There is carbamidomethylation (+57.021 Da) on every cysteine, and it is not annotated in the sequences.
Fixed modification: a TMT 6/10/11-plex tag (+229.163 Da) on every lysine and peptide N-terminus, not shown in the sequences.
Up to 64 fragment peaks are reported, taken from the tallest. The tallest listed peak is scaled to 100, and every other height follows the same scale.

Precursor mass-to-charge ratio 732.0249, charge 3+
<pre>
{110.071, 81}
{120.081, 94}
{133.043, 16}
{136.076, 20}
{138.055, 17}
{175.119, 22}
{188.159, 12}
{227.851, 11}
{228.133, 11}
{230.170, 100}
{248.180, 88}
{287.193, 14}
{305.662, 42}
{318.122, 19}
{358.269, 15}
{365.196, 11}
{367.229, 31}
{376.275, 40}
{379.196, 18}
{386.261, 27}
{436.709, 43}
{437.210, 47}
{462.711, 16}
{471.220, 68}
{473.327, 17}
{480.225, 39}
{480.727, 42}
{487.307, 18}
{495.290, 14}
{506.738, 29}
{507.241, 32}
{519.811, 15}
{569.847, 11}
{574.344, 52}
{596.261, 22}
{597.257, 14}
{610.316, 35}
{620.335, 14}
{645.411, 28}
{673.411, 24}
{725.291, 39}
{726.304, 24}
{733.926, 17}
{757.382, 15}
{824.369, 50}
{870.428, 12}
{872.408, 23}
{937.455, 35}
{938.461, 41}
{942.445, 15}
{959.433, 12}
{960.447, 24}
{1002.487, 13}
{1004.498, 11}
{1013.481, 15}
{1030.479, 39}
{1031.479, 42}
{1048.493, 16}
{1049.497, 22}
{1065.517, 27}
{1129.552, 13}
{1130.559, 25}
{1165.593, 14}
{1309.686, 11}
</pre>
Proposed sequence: HQDFN(+0.98)SAVQLVENFCR, high
Elemental formula: C92[13C]4H145N26[15N]O30S
Monoisotopic mass: 2193.0476 Da
Error: +2.4 ppm
Explained intensity: 62%
Bond coverage: 12 of 15
Protein match: Prothrombin (F2, P00734)
Protein's organism: Homo sapiens
Observed mass: 2193.053 Da
Stretches of unproven order: V11-E12, N13-C15
Ion assignments: 175.12: y1 | 596.26: y4 | 824.37: y6 | 937.46: y7 | 1065.52: y8 | 367.23: b1 | 495.29: b2 | 610.32: b3 | 305.66: b3^2+ | 757.38: b4 | 379.20: b4^2+ | 872.41: b5 | 436.71: b5^2+ | 959.43: b6 | 480.23: b6^2+ | 1030.48: b7 | 1129.55: b8 | 318.12: y2-NH3 | 1048.49: y8-NH3 | 471.22: b6-H2O^2+ | 506.74: b7-H2O^2+ | 1002.49: a7 | 228.13: VQ internal | 110.07: H immonium | 120.08: F immonium | 133.04: C(cam) immonium | 230.17: tag ion | 437.21: b5^2+ 13C | 480.73: b6^2+ 13C | 507.24: b7-H2O^2+ 13C | 938.46: y7 13C | 1031.48: b7 13C

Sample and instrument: The sample was prepared from Homo sapiens. The sample: material: vitreous humor. Peptides were produced with trypsin as the protease. Spectra were acquired by HCD fragmentation; the instrument was Orbitrap Exploris 480.